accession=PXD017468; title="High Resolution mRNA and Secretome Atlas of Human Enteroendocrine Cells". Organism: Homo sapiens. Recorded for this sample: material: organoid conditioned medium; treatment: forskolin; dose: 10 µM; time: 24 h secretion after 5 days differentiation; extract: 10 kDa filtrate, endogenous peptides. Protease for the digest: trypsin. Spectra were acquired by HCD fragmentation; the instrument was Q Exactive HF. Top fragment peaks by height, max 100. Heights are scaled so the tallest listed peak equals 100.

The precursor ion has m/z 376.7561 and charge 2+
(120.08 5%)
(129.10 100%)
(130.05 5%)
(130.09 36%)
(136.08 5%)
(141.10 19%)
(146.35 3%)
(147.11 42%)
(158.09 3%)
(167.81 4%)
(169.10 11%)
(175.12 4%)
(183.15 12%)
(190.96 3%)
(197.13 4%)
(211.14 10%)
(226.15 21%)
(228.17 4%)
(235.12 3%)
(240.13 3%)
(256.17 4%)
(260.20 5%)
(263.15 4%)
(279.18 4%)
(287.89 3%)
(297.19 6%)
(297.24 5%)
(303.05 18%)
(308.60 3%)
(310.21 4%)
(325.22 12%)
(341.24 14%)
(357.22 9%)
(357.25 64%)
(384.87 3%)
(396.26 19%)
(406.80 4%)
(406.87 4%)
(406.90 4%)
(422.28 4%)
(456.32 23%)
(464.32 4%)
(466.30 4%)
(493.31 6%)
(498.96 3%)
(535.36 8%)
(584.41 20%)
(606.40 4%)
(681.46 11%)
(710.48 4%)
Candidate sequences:
1) KPAVPLK	0.95
Modified residues: none
Precursor error: +2.7 ppm
Intensity explained: 58%
Residues the ladder does not order: K1-P2
Fragment matches: 129.10: y1-H2O | 130.09: y1-NH3 | 147.11: y1 | 226.15: b2 | 260.20: y2 | 279.18: b3-H2O | 297.19: b3 | 310.21: internal-VPL | 357.25: y3 | 396.26: b4 | 456.32: y4 | 493.31: b5 | 606.40: b6